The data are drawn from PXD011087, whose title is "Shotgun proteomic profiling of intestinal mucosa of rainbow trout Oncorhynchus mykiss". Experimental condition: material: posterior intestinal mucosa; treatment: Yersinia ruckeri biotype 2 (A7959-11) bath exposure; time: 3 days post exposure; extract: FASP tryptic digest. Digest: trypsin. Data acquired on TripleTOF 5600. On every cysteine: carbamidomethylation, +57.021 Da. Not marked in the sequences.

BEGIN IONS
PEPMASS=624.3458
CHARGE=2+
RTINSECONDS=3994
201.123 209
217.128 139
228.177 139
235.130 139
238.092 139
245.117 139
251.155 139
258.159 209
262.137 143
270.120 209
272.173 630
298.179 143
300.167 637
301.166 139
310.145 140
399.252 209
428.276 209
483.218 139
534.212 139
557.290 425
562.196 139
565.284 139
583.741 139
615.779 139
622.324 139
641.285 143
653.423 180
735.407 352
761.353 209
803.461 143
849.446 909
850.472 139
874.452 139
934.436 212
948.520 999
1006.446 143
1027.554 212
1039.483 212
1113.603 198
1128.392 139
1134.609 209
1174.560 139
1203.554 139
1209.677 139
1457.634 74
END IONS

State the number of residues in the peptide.
11 residues long.

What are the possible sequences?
{"IWVNISMSGIK": "very high"}

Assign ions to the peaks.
[(622.324, "y_6"), (735.407, "y_7 +I"), (849.446, "y_8 +N"), (948.520, "y_9 +V"), (1134.609, "y_10 +W"), (300.167, "b_2 +IW"), (272.173, "a_2")]

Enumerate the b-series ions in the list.
b2.

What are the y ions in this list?
y6, y7, y8, y9 and y10.

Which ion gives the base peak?
It is y_9 at m/z 948.520: the last 9 residues (VNISMSGIK), charge 1+.